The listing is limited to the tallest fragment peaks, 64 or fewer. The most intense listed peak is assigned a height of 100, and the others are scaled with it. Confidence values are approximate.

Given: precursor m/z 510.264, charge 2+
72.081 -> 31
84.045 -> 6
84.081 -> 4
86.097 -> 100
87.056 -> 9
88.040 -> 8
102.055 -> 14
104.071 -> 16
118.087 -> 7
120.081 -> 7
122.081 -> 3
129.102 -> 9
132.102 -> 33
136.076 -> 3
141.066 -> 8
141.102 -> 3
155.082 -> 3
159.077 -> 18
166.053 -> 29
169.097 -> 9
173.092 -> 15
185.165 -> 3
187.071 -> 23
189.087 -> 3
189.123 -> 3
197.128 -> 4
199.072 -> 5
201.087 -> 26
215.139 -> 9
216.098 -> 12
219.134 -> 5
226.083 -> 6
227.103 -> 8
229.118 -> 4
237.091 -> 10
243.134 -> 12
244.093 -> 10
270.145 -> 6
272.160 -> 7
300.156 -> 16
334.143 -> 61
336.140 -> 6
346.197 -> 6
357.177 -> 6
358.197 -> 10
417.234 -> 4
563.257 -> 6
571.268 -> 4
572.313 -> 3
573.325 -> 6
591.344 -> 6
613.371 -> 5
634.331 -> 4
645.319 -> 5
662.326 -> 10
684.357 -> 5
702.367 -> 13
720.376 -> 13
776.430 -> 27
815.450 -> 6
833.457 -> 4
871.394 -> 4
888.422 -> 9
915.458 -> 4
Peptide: NEYRVPEL (confidence 0.99)
Modifications: none
Chemical formula: C45H70N12O15
Matched intensity: 42%
Cleavages seen: 5 of 7
Residues the ladder does not order: N1-E2, P6-E7
Annotated peaks:
| m/z | ion |
|---|---|
| 72.08 | Imm-V |
| 84.05 | Imm-E-H2O |
| 86.10 | Imm-L/I |
| 87.06 | a1 |
| 102.06 | Imm-E |
| 132.10 | y1 |
| 136.08 | Imm-Y |
| 216.10 | a2 |
| 226.08 | b2-H2O |
| 243.13 | y2-H2O |
| 244.09 | b2 |
| 358.20 | y3 |
| 563.26 | b4 |
| 613.37 | y5 |
| 634.33 | a5 |
| 662.33 | b5 |
| 776.43 | y6 |
| 871.39 | b7-NH3 |
| 888.42 | b7 |

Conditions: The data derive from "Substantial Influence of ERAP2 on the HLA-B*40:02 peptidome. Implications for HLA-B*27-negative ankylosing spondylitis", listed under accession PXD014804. The sample material stems from Homo sapiens. Conditions of this sample: strain: HMy2.C1R transfected with HLA-B*40:02; material: B lymphoblastoid cells; extract: HLA class I-bound peptides (W6/32 immunoaffinity, acid elution). These are peptides measured without any protease digest. Peptides were fragmented with HCD and the spectra were recorded on Q Exactive.